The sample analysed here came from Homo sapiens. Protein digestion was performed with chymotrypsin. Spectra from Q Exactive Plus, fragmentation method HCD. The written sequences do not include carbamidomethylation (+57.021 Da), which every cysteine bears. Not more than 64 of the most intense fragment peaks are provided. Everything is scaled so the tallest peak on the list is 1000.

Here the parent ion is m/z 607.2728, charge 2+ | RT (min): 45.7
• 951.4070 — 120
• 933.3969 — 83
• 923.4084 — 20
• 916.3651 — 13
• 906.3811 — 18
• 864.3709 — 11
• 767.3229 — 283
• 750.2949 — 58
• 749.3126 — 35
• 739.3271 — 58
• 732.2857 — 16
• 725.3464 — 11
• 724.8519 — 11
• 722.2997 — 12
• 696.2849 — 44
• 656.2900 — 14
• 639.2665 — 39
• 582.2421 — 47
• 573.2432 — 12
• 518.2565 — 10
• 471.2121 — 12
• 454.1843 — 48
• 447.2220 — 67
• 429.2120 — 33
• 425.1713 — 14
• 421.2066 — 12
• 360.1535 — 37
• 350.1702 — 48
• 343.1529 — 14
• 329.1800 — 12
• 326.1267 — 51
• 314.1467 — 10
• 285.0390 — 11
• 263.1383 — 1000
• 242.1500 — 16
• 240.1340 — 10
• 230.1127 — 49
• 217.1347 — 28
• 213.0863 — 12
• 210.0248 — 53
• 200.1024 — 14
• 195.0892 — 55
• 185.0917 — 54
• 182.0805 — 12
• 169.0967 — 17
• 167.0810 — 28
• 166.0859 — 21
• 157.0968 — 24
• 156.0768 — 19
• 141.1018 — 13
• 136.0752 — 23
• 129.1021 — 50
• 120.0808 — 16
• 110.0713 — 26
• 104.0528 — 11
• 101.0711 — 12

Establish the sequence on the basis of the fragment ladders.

The precursor's neutral mass is 1212.531 Da, given m/z 607.2728 and charge 2+.

y ions in order from the C-terminus, measured from water plus a proton (19.018):
y1 166.0859: +147.0681 = F
y2 263.1383: +97.0524 = P
y3 350.1702: +87.0319 = S
y4 447.2220: +97.0518 = P
y5 518.2565: +71.0345 = A
Remaining mass between the last y ion and MH+: 695.28 = a stretch of undetermined residues

b-ion series, N-terminus onward, starting at 1.007 (a proton):
b2 195.0892: +194.0819 = possibly G + H (order not shown)
b3 326.1267: +131.0375 = M
b4 454.1843: +128.0576 = Q
b5 582.2421: +128.0578 = Q
b6 639.2665: +57.0244 = G
b7 696.2849: +57.0184 = G
b8 767.3229: +71.0380 = A
b9 864.3709: +97.0480 = P
b10 951.4070: +87.0361 = S
How far from the last b ion to MH+ minus water? 244.12 = possibly F + P, or L/I + M (order not shown)

Result: (194.0819 Da)MQQGGAPSPF, incomplete where a mass is shown.

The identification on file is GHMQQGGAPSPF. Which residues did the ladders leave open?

194.0819 Da is GH, whose residues add up to 194.080.
Peptide mass: 1212.535 Da (calculated).

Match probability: 99%
Labelled peaks: 263.14 -> y2, 767.32 -> b8, 951.41 -> b10, 933.40 -> b10-H2O, 447.22 -> y4, 739.33 -> a8, 750.29 -> b8-NH3, 195.09 -> b2, 185.09 -> PS internal, 326.13 -> b3, 350.17 -> y3, 454.18 -> b4, 582.24 -> b5, 696.28 -> b7, 639.27 -> b6, 749.31 -> b8-H2O, 429.21 -> y4-H2O, 167.08 -> PS-H2O internal, 110.07 -> imm H, 157.10 -> PS-CO internal, 166.09 -> y1, 923.41 -> a10, 169.10 -> AP internal, 120.08 -> imm F, 141.10 -> AP-CO internal, 101.07 -> imm Q, 104.05 -> imm M, 864.37 -> b9, 314.15 -> QQG internal, 518.26 -> y5